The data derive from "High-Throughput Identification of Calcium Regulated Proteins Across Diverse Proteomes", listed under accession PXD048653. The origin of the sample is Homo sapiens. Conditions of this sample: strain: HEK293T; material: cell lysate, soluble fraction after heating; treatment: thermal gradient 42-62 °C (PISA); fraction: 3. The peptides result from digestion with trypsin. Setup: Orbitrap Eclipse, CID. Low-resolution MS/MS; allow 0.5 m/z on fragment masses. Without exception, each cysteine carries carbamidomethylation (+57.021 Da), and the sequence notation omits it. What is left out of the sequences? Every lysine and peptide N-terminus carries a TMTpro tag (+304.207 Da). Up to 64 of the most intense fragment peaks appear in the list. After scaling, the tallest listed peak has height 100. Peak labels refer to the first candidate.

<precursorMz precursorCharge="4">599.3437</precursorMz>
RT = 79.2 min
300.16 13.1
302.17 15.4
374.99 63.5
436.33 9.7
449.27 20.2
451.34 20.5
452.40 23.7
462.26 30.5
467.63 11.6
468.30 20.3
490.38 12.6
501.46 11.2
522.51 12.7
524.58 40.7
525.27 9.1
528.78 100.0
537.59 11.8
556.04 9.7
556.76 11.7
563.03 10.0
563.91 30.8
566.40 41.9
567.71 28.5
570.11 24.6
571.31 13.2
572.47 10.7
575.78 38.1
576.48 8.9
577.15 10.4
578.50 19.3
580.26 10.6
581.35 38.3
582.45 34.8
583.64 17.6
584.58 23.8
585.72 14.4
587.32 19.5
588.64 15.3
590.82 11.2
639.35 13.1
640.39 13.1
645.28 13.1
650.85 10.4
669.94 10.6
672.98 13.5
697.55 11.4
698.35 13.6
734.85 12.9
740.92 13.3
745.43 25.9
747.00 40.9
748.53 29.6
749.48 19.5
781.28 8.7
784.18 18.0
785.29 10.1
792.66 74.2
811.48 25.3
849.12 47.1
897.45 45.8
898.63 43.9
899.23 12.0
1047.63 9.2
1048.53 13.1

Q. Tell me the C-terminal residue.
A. Arginine (R)

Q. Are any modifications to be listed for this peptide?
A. Modifications to report: none.

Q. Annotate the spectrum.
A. y_3 +AER (374.99), y_4 +S (462.26), y_6 +VH (698.35), y_7 +L (811.48), y_10²⁺ +VLD (570.11), y_13²⁺ +PSA (697.55), b_6²⁺ (501.46), b_12²⁺ (792.66), b_12³⁺ (528.78), b_13²⁺ +L (849.12), b_13³⁺ (566.40)

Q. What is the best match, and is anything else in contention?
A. RLEAARPSAVLDLVHSAER [99%]